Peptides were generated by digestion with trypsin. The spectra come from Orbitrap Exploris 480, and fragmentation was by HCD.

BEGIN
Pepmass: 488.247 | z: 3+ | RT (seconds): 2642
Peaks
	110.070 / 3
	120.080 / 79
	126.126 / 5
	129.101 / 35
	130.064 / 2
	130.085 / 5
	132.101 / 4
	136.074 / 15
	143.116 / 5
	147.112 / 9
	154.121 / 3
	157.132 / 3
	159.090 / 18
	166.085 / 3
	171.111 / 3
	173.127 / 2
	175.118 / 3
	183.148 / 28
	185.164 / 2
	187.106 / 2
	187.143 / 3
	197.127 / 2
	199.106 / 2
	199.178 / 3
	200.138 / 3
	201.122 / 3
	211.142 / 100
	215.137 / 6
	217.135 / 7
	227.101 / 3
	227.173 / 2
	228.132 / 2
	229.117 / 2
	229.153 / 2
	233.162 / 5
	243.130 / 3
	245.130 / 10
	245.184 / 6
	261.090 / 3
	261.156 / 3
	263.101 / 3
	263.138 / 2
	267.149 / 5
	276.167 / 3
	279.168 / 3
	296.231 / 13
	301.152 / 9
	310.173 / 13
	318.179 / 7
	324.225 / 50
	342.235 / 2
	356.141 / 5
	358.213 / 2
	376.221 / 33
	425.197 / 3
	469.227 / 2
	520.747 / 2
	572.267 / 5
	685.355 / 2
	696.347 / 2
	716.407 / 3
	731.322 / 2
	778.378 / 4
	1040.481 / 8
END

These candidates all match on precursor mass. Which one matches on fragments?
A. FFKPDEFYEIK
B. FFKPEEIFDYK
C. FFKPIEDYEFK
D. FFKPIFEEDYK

FFKPEEIFDYK, labeled B.

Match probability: 0.99
Assigned peaks: y1 147.112 | y2 310.173 | y3 425.197 | y4 572.267 | y5 685.355 | y8 1040.481 | y8++ 520.747 | b6 778.378 | y1-H2O 129.101 | y1-NH3 130.085 | a2 267.149 | internal PEE 356.141 | internal PEEI 469.227 | internal PEEIFD 731.322 | imm(F) 120.080 | imm(Y) 136.074